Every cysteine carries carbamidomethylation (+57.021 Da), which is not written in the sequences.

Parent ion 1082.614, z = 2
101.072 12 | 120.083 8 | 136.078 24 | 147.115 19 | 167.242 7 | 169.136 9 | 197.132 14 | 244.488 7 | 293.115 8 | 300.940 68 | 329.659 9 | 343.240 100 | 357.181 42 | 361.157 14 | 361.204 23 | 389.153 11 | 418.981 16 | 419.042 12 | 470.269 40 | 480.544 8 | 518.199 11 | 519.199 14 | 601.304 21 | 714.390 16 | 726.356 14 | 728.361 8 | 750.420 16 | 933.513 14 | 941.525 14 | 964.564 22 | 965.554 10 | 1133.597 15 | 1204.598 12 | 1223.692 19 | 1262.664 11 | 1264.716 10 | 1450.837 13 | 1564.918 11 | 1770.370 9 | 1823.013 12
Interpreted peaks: 101.072 imm. Q, 120.083 imm. F, 136.078 imm. Y, 147.115 y1+, 169.136 int. PV-CO, 197.132 int. PV, 343.240 y3+, 357.181 b3+, 470.269 b4+, 601.304 b5+, 714.390 b6+, 941.525 b8+, 964.564 y8+, 1223.692 y10+, 1450.837 y12+
Possible peptides:
- DLQLMINLMKPTYFIPVK (confidence 0.90)
Modified residues: none
Chemical formula: C102H166N22O25S2
Theoretical neutral mass: 2163.1836 Da
Species: Carnobacterium divergens

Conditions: Sample conditions: material: bacterial cells; medium: meat simulation medium; time: exponential growth phase. Digestion was done with trypsin. Data were collected with HCD fragmentation on Q Exactive HF-X.